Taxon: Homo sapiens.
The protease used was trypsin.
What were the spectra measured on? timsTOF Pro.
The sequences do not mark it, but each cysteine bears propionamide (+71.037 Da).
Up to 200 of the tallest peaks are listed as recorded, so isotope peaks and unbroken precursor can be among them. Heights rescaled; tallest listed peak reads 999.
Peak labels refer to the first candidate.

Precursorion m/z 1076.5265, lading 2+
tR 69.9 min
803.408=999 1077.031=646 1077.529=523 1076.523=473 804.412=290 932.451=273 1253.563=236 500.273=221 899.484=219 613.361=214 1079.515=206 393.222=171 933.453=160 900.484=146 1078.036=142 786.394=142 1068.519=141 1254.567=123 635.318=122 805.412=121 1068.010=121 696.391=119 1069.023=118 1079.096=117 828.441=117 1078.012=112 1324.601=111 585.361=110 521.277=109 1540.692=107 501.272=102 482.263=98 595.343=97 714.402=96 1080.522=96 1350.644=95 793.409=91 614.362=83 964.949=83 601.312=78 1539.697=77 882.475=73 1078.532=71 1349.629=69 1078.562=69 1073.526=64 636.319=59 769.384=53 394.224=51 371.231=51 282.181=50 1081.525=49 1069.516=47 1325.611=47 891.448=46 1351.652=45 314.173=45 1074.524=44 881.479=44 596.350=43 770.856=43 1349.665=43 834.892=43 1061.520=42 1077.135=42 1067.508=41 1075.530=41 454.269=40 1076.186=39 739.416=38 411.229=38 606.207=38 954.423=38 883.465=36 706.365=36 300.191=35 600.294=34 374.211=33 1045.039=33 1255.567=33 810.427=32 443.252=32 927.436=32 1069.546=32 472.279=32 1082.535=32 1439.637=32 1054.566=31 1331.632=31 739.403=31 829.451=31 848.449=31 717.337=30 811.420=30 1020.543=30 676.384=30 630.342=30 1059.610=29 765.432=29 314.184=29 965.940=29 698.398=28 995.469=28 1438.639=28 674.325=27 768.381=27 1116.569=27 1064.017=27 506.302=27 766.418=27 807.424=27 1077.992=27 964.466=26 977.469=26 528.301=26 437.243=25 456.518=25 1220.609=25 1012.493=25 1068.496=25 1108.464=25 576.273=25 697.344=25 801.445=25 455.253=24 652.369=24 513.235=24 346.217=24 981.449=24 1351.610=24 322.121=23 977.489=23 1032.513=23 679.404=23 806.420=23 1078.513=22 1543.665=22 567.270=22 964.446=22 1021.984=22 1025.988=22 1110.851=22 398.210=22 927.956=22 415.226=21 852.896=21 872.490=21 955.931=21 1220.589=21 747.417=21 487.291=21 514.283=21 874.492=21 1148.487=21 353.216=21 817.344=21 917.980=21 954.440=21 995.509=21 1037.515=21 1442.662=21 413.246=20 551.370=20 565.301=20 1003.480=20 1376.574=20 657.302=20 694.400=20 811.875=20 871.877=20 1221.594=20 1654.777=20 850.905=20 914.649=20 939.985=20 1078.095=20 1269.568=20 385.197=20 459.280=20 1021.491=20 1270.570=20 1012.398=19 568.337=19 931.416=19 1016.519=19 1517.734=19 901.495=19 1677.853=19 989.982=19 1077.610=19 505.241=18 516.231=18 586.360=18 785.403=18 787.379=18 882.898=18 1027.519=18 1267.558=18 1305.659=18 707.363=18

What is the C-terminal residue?
Lysine, written K.

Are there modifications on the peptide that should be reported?
Yes. To report: oxidation on M17.

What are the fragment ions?
* 393.222 = y3 +M(+15.99)VK
* 521.277 = y4 +Q
* 635.318 = y5 +N
* 706.365 = y6 +A
* 803.408 = y7 +P
* 932.451 = y8 +E
* 1079.515 = y9 +F
* 1253.563 = y10 +C
* 1324.601 = y11 +A
* 1438.639 = y12 +N
* 1539.697 = y13 +T
* 300.191 = b3 +LSV
* 371.231 = b4 +A
* 500.273 = b5 +E
* 613.361 = b6 +I
* 714.402 = b7 +T
* 828.441 = b8 +N
* 899.484 = b9 +A
* 1073.526 = b10 +C
* 1220.609 = b11 +F
* 1349.629 = b12 +E
* 1517.734 = b14 +PA
* 786.394 = y7-NH3
* 1061.520 = y9-H2O
* 882.898 = y15-NH3++
* 282.181 = b3-H2O
* 353.216 = b4-H2O
* 482.263 = b5-H2O
* 595.343 = b6-H2O
* 696.391 = b7-H2O
* 810.427 = b8-H2O
* 811.420 = b8-NH3
* 881.479 = b9-H2O
* 1331.632 = b12-H2O
* 472.279 = a5
* 585.361 = a6
* 1067.508 = parent-H2O++
* 1068.010 = parent-NH3++
* 1076.523 = parent++
* 314.173 = AEI internal
* 322.121 = CF internal
* 657.302 = PANQM(+15.99)V internal
* 394.224 = y3 13C
* 501.272 = b5 13C
* 586.360 = a6 13C
* 596.350 = b6-H2O 13C
* 614.362 = b6 13C
* 636.319 = y5 13C
* 707.363 = y6 13C
* 804.412 = y7 13C
* 805.412 = y7 13C2
* 806.420 = y7 13C3
* 829.451 = b8 13C
* 900.484 = b9 13C
* 901.495 = b9 13C2
* 933.453 = y8 13C
* 1068.519 = parent-NH3++ 13C
* 1069.023 = parent-NH3++ 13C2
* 1069.516 = parent-NH3++ 13C3
* 1074.524 = b10 13C
* 1075.530 = b10 13C2
* 1077.031 = parent++ 13C
* 1077.529 = parent++ 13C2
* 1080.522 = y9 13C
* 1081.525 = y9 13C2
* 1082.535 = y9 13C3
* 1254.567 = y10 13C
* 1255.567 = y10 13C2
* 1325.611 = y11 13C
* 1350.644 = b12 13C
* 1351.652 = b12 13C2
* 1439.637 = y12 13C
* 1540.692 = y13 13C

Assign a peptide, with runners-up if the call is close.
LSVAEITNACFEPANQM(+15.99)VK, 0.99